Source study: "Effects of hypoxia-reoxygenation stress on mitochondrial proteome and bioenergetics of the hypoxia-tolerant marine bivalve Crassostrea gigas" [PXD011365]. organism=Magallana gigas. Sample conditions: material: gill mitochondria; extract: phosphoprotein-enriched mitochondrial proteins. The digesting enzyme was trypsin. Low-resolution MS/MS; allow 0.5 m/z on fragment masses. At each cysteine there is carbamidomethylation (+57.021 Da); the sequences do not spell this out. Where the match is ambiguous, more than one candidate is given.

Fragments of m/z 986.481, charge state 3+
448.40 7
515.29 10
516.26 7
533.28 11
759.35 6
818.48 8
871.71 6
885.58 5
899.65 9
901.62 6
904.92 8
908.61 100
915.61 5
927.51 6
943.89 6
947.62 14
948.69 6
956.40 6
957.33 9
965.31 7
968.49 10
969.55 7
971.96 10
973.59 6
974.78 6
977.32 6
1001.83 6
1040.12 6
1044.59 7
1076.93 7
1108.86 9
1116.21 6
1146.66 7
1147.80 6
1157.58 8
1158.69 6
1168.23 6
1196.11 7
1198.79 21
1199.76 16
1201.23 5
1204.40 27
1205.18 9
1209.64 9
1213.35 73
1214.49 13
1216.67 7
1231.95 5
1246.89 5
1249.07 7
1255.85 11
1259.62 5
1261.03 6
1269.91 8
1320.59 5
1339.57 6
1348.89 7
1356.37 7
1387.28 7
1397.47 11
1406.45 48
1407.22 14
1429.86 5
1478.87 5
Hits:
* ANFSLPEEGVLFDSIEYVEQELEATK (very likely, 90%)
Modifications: none | Matched intensity: 36%
Annotated peaks: y4 448.40; b5-H2O 515.29; b5 533.28; b7 759.35; y7 818.48; b9-H2O 927.51; y8 or b17-H2O++ 947.62; y16++ 957.33; b10 1044.59; b11 1157.58; b11 13C 1158.69; y10 1209.64; y21++ 1213.35; b22++ 1255.85; y22++ 1269.91; b25-H2O++ 1397.47; b25++ 1406.45